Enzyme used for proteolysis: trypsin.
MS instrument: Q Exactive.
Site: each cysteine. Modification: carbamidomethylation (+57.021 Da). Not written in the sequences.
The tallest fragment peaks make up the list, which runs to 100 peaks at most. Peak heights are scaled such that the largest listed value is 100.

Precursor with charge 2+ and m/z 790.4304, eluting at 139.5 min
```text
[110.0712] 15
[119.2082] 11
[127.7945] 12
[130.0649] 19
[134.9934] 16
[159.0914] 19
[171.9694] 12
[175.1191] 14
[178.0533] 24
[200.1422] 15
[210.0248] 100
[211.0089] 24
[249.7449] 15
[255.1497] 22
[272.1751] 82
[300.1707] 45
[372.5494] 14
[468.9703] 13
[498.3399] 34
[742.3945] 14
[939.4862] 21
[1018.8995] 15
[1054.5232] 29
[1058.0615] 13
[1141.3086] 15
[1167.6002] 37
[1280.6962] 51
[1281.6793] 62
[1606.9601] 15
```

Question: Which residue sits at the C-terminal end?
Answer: That is arginine (R).

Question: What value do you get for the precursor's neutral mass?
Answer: 1578.846 Da, where the mass equals 2 times (m/z − 1.00728).

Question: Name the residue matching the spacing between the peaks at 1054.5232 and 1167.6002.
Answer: The residue matching the gap of 113.0770 is leucine or isoleucine (L/I), residue mass 113.0841.

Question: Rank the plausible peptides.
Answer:
1. WILLDYYDLPIR	98%

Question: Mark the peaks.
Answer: 159.0914 = imm W, 175.1191 = y(1), 272.1751 = a(2), 300.1707 = b(2), 498.3399 = y(4), 939.4862 = y(7), 1054.5232 = y(8), 1167.6002 = y(9), 1280.6962 = y(10)

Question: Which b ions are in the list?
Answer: b2.

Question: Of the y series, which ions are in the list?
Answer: y1, y4, y7, y8, y9 and y10.

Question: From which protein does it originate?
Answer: Pyruvate dehydrogenase (Lipoamide) kinase (ECC02_002827, A0A7J6YBG8, Trypanosoma cruzi), residues 377 to 388; number of other genes with the same peptide: 3.